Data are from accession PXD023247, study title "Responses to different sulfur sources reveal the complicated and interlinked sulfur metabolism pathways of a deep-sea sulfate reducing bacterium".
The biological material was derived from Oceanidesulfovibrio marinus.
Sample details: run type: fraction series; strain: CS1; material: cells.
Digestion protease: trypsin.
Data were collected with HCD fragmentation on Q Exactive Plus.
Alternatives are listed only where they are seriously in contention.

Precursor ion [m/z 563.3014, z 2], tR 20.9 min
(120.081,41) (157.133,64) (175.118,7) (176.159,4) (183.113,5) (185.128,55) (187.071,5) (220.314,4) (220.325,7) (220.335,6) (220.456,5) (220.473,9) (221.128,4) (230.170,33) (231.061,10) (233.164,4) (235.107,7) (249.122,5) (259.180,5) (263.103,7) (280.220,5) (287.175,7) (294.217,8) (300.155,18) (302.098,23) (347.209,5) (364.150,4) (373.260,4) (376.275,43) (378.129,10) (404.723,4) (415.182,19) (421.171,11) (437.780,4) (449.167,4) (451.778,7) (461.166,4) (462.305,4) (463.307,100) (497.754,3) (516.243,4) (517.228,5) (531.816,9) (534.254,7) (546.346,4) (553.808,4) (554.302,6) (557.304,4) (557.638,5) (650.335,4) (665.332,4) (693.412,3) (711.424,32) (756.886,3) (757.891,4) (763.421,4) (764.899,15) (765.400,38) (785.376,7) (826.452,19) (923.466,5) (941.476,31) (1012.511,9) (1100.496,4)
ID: LADDFTSK[TMT6plex], probability 99%
PTMs: a TMT 6/10/11-plex tag on K8
Formula: C47[13C]4H81N10[15N]O17
Explained intensity: 71%
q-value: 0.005
Observed mass: 1124.588 Da
Residues whose order the peaks leave open: F5-T6
Fragment ions: [(463.307, "y2"), (157.133, "a2"), (185.128, "b2"), (376.275, "y1"), (120.081, "Imm-F"), (230.170, "intact tag"), (711.424, "y4"), (941.476, "y6"), (302.098, "int ADD"), (415.182, "b4"), (826.452, "y5"), (300.155, "b3"), (378.129, "int DDF"), (231.061, "int DD"), (1012.511, "y7"), (263.103, "int DF"), (235.107, "int DF-CO"), (554.302, "parent-H2O^2"), (249.122, "int FT"), (347.209, "y4-H2O^2"), (923.466, "y6-H2O"), (187.071, "int AD"), (546.346, "y3-H2O"), (449.167, "int ADDF"), (364.150, "int DFT"), (221.128, "int FT-CO"), (404.723, "y5-H2O^2"), (497.754, "y7-H2O^2"), (693.412, "y4-H2O")]